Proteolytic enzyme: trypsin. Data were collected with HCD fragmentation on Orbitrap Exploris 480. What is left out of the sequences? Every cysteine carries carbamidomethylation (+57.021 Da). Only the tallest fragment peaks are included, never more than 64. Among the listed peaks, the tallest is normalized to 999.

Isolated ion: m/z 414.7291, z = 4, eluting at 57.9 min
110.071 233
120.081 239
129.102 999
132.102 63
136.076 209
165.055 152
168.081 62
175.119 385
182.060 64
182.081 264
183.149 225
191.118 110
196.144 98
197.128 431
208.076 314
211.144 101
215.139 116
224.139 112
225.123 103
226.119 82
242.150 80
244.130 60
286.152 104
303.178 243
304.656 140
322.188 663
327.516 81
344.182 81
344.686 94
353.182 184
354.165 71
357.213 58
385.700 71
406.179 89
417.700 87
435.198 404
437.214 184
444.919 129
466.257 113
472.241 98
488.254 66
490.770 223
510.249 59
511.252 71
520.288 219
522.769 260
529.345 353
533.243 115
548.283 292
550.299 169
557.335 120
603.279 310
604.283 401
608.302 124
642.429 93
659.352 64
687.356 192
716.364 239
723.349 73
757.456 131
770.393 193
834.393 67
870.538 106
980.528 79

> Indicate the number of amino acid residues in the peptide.
The peptide has 13 residues.

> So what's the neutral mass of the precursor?
From (m/z − 1.00728) × 4 we get 1654.887 Da.

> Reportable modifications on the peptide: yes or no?
Yes. To report: oxidation on M8.

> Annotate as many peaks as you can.
175.12 -> y1 +R; 322.19 -> y2 +F; 437.21 -> y3 +D; 550.30 -> y4 +L; 687.36 -> y5 +H; 344.18 -> y5 2+; 834.39 -> y6 +M[Oxidation]; 417.70 -> y6 2+; 522.77 -> y8 2+ +PI; 242.15 -> b2 +QL; 770.39 -> y6-CH4SO; 385.70 -> y6-CH4SO 2+; 980.53 -> y8-CH4SO; 490.77 -> y8-CH4SO 2+; 224.14 -> b2-H2O; 225.12 -> b2-NH3; 353.18 -> b3-H2O; 354.17 -> b3-NH3; 659.35 -> b11-NH3 2+; 723.35 -> int. PIM[Oxidation]HLD; 110.07 -> H immonium; 120.08 -> F immonium

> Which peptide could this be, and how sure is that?
QLELKPIM[Oxidation]HLDFR
Probability: 99%